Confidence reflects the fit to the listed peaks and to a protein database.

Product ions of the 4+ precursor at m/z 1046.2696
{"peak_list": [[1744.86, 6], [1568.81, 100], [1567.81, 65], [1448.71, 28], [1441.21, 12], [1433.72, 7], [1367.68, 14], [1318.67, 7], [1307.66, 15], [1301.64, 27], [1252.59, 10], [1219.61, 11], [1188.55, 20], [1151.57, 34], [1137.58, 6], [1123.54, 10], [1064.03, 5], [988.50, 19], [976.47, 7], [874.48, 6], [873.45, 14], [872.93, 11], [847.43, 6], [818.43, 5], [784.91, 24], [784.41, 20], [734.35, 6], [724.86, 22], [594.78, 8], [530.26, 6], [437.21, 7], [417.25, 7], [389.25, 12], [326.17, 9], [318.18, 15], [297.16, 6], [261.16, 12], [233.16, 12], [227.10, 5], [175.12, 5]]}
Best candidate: GELHPEPVEAELPEVAETKPGEVPGAAPVEFELTYHGEK
Chance of being right: 90%
Precursor error: +0.3 ppm
Intensity explained: 37%
Cleavages seen: 12 of 38
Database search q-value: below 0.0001
Protein's organism: Aquifex aeolicus
Order not fixed by the main ion series: G1-H4, P5-A10, P13-K19, P20-V23, P24-A27, P28-V29, T34-K39
Fragment assignments:
1448.71 → y12
1301.64 → b12
724.86 → y12++
1188.55 → b11
1367.68 → b27++
1441.21 → y27++
872.93 → y16++
1219.61 → b23++
1252.59 → y10
1123.54 → y9
326.17 → internal EPV
594.78 → b11++
437.21 → b4
976.47 → y8
734.35 → y6
1744.86 → y16
530.26 → b10++
297.16 → internal PGAA
847.43 → y7
1064.03 → y20++

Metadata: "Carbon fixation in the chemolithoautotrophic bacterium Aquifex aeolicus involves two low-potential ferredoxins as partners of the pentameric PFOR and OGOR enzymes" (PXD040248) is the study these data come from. Source organism: Aquifex aeolicus. Conditions of this sample: strain: VF5; material: cells; medium: SME mineral medium with thiosulfate under H2/CO2; time: late exponential phase; extract: total protein extract (5% SDS), S-Trap digestion. The peptides come from proteins digested with trypsin. Spectra from Q Exactive, fragmentation method HCD.